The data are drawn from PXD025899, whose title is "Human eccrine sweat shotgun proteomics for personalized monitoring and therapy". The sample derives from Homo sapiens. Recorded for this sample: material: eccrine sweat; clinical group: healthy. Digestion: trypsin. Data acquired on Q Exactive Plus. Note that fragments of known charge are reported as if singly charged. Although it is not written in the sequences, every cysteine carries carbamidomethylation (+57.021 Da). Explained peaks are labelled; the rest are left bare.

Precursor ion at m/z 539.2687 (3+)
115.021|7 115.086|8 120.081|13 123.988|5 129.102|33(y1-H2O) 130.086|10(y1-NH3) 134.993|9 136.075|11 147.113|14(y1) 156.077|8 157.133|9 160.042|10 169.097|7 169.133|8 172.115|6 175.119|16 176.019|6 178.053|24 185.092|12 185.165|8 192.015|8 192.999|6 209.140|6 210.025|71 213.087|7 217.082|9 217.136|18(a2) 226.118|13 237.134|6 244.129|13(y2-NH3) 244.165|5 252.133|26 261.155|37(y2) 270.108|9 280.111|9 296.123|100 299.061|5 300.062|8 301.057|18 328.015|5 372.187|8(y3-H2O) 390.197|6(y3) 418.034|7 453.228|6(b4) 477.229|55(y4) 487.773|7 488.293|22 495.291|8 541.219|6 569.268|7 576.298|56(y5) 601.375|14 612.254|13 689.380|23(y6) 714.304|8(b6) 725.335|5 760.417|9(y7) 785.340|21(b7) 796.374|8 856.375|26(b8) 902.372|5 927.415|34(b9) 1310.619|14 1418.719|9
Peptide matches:
1. MIAHCTAAALVSENK (0.99)
Elemental formula: C67H114N20O22S2 | Precursor mass error: -0.9 ppm | Protein: Histidine ammonia-lyase (HAL, P42357) | Measured neutral mass: 1614.784 Da | Order taken from the database: M1-H4, C5-T6